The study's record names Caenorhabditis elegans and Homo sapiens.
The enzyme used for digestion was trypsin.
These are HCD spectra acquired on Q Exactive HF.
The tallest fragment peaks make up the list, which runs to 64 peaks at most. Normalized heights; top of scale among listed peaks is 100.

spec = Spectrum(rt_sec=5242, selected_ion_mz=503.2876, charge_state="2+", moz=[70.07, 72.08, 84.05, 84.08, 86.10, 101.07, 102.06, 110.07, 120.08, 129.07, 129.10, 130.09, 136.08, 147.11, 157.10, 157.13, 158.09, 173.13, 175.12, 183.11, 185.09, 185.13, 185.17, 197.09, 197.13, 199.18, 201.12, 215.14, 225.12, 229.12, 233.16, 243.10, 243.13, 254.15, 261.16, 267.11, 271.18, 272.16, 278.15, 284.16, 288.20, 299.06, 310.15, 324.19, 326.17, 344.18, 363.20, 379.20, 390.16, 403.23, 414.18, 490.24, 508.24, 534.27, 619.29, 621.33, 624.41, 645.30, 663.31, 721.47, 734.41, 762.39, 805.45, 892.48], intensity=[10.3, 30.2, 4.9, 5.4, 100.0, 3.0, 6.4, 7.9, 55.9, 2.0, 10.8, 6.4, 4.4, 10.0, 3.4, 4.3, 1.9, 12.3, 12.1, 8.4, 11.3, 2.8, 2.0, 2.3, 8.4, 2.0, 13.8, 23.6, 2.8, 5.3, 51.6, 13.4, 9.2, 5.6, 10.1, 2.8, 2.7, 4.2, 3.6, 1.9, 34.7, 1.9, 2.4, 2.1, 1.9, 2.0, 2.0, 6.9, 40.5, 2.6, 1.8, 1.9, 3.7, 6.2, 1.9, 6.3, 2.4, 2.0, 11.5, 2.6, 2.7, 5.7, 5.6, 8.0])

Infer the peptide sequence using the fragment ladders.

The precursor sits at m/z 503.2876 with charge 2+, so the neutral mass is 1004.561 Da.

y ions, from the C-terminus, starting at water plus a proton (19.018):
y1 147.11: +128.09 = K
y2 278.15: +131.04 = M
y3 379.20: +101.05 = T
y4 508.24: +129.04 = E
y5 621.33: +113.09 = L/I
y6 734.41: +113.08 = L/I
y7 805.45: +71.04 = A
y8 892.48: +87.03 = S
Subtracting the last y ion from MH+: 113.09 = L/I

b series, reading in from the N-terminus, initial value a proton (1.007):
b2 201.12: +200.11 = possibly L/I + S, or T + V
b3 272.16: +71.04 = A

Peptide match ISAILETMK; calc. mass 1004.558 Da. The masses do not tell L from I, so that choice is not read from the ladders.

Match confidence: almost certain
Peak assignments: 84.05 Imm-E-H2O | 84.08 Imm-K-NH3 | 86.10 Imm-L/I | 102.06 Imm-E | 129.10 y1-H2O | 130.09 y1-NH3 | 147.11 y1 | 173.13 a2 | 183.11 b2-H2O | 201.12 b2 | 254.15 b3-H2O | 272.16 b3 | 278.15 y2 | 326.17 internal LET-H2O | 344.18 internal LET | 379.20 y3 | 403.23 y7^2 | 490.24 y4-H2O | 508.24 y4 | 621.33 y5 | 734.41 y6 | 805.45 y7 | 892.48 y8